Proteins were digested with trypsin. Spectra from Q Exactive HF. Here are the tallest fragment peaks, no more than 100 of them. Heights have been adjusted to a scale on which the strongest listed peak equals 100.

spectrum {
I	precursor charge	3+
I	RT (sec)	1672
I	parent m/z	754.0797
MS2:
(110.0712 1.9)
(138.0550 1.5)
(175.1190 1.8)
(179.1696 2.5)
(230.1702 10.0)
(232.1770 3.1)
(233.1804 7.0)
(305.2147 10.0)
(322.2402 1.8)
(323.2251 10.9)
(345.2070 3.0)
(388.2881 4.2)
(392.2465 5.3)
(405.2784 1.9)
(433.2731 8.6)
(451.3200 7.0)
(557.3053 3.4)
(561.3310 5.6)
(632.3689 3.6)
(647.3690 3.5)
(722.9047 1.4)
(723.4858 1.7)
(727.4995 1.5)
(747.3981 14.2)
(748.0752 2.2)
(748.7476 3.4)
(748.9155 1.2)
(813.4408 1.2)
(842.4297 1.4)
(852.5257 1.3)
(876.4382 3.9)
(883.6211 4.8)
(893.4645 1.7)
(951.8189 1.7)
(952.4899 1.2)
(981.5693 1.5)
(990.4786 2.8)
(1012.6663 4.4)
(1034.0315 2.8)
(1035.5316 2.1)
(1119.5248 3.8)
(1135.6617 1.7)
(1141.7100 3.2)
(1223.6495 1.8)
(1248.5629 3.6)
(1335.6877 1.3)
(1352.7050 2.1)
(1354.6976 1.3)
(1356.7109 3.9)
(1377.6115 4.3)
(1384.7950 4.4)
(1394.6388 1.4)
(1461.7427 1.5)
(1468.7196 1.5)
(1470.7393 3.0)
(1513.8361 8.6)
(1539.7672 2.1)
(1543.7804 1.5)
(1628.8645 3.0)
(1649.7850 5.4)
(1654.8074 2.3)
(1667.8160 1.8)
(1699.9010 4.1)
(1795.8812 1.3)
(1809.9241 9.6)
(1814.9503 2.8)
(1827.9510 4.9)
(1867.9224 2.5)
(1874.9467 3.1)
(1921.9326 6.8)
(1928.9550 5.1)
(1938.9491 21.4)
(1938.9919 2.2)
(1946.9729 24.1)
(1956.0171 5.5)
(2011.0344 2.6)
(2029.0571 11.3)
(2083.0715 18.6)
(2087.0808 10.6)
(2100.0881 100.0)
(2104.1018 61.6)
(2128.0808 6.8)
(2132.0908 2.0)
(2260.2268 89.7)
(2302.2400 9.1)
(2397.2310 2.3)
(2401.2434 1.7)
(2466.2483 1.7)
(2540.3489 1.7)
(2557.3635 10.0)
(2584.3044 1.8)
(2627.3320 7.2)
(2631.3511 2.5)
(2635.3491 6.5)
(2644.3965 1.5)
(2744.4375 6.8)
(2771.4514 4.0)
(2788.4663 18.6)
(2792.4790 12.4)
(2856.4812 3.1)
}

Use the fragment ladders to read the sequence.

Neutral mass 2259.217 Da (precursor m/z 754.0797, 3+).

For the y series, read from the C-terminus and start from water plus a proton (19.018):
y1 451.3200: +432.3022 = K(+304.21)
y2 883.6211: +432.3011 = K(+304.21)
y3 1012.6663: +129.0452 = E
y4 1141.7100: +129.0437 = E
y6 1384.7950: +243.0850 = a gap consistent with D + Q, or E + N, or G + W
y7 1513.8361: +129.0411 = E
y8 1628.8645: +115.0284 = D
y9 1699.9010: +71.0365 = A
y10 1827.9510: +128.0500 = Q
MH+ - last y ion: 432.27 = Q with the terminal +304.21

For the b series, read from the N-terminus and start from a proton (1.007):
b1 433.2731: +432.2658 = Q with the terminal +304.21
b2 561.3310: +128.0579 = Q
b3 632.3689: +71.0379 = A
b4 747.3981: +115.0292 = D
b5 876.4382: +129.0401 = E
b6 990.4786: +114.0404 = N
b7 1119.5248: +129.0462 = E
b8 1248.5629: +129.0381 = E
b9 1377.6115: +129.0486 = E
b10 1809.9241: +432.3126 = K(+304.21)
Last b ion to MH+ minus water: 432.29 = K(+304.21)

Sequence matched: [TMTpro]-QQADENEEEK[TMTpro]K[TMTpro] (theoretical mass 2259.216 Da).

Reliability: 0.99
Labelled peaks: {"451.3200": "y1", "883.6211": "y2", "1012.6663": "y3", "1141.7100": "y4", "1384.7950": "y6", "1513.8361": "y7", "1628.8645": "y8", "1699.9010": "y9", "1827.9510": "y10", "433.2731": "b1", "561.3310": "b2", "632.3689": "b3", "747.3981": "b4", "876.4382": "b5", "990.4786": "b6", "1119.5248": "b7", "1248.5629": "b8", "1377.6115": "b9", "1809.9241": "b10", "748.9155": "y7-NH3^2+", "405.2784": "a1", "748.0752": "parent-H2O^3+", "2260.2268": "parent", "305.2147": "whole tag"}